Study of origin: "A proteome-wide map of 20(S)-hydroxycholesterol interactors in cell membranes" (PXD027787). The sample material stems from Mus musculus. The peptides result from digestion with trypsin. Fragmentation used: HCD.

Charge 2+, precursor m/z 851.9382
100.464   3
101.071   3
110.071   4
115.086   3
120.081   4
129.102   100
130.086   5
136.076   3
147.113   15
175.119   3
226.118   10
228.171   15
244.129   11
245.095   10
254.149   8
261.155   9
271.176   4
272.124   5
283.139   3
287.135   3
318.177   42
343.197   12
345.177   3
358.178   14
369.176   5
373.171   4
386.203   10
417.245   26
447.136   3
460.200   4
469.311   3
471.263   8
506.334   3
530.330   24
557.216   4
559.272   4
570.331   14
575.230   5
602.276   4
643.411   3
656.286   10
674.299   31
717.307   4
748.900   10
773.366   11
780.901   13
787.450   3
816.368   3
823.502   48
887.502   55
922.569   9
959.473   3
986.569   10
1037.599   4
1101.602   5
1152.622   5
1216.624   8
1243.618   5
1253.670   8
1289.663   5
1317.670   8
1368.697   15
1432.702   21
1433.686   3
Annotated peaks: 115.086 = a1 | 129.102 = y1-H2O | 130.086 = y1-NH3 | 147.113 = y1 | 244.129 = y2-NH3 | 245.095 = PM(ox) internal | 254.149 = b2-NH3 | 261.155 = y2 | 271.176 = b2 | 318.177 = y3 | 345.177 = KDT internal | 358.178 = PM(ox)I internal | 369.176 = b3-NH3 | 386.203 = b3 | 417.245 = y4 | 447.136 = DTDD internal | 460.200 = KDTD internal | 471.263 = PM(ox)IL internal | 530.330 = y5 | 570.331 = PM(ox)ILV internal | 602.276 = b5 | 643.411 = y6 | 717.307 = b6 | 748.900 = y14-CH4SO^2 | 780.901 = y14^2 | 816.368 = b7 | 823.502 = y8-CH4SO | 887.502 = y8 | 922.569 = y9-CH4SO | 986.569 = y9 | 1037.599 = y10-CH4SO | 1101.602 = y10 | 1152.622 = y11-CH4SO | 1216.624 = y11 | 1253.670 = y12-CH4SO | 1317.670 = y12 | 1368.697 = y13-CH4SO | 1432.702 = y13
Likeliest peptide: (carb)-VKDTDDVPM(ox)ILVGNK
Estimated confidence: high, 90%
Lower-ranked matches: nothing close
Modified residues: carbamylation on the N-terminus and oxidation on M9
Formula: C72H123N19O26S
Monoisotopic mass: 1701.8607 Da
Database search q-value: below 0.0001
From protein: Ras-related protein Rap-1b (Rap1b, Q99JI6)
Neutral mass: 1701.862 Da
Order taken from the database: P8-M9